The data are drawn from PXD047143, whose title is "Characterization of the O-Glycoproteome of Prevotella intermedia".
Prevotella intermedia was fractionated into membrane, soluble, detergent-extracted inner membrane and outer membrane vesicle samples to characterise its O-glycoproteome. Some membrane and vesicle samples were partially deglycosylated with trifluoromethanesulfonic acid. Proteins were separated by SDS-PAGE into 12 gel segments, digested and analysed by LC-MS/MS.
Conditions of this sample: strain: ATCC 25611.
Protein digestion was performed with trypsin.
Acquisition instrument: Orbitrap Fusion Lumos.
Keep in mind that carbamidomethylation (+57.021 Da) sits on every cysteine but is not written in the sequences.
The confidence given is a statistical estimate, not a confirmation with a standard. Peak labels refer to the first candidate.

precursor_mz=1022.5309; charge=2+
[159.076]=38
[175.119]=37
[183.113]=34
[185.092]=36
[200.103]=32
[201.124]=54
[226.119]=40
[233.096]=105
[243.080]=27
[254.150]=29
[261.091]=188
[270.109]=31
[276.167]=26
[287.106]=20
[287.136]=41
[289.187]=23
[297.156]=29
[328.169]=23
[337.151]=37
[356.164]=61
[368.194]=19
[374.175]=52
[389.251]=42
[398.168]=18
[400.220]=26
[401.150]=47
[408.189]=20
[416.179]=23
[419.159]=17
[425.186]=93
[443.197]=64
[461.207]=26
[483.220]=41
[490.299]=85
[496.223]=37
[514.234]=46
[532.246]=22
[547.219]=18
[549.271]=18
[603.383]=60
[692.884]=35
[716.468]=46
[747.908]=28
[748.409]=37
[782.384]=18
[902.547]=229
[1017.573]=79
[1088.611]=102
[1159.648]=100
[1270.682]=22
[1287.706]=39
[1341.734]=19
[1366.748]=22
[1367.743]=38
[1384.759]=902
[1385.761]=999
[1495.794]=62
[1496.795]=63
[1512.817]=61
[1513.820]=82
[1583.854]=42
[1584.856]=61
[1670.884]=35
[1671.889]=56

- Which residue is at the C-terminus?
  It is arginine (R).

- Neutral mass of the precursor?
  Subtract 1.00728 from the m/z and multiply the result by 2: 2043.047 Da.

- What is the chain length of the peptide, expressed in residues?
  Number of residues: 18.

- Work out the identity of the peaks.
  {"159.08": "internal SA", "175.12": "y1", "183.11": "internal LS-H2O", "200.10": "internal AQ", "201.12": "internal LS", "226.12": "internal QP", "233.10": "a2", "243.08": "b2-H2O", "261.09": "b2", "276.17": "y2", "287.14": "internal SAQ", "297.16": "internal AQP", "356.16": "b3-H2O", "368.19": "internal PQAA", "374.18": "b3", "389.25": "y3", "400.22": "internal LSAQ", "443.20": "b4-H2O", "461.21": "b4", "483.22": "internal PQAAD", "490.30": "y4", "514.23": "b5-H2O", "532.25": "b5", "603.38": "y5", "692.88": "y12²⁺", "716.47": "y6", "747.91": "y13-H2O²⁺", "748.41": "y13-H2O²⁺ M+1", "902.55": "y7", "1017.57": "y8", "1088.61": "y9", "1159.65": "y10", "1270.68": "y11-NH3", "1287.71": "y11", "1366.75": "y12-H2O", "1367.74": "y12-NH3", "1384.76": "y12", "1385.76": "y12 M+1", "1495.79": "y13-NH3", "1496.80": "y13-NH3 M+1", "1512.82": "y13", "1513.82": "y13 M+1", "1583.85": "y14", "1584.86": "y14 M+1", "1670.88": "y15", "1671.89": "y15 M+1"}

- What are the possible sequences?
  EMLSAQPQAADWLLTLTR 99%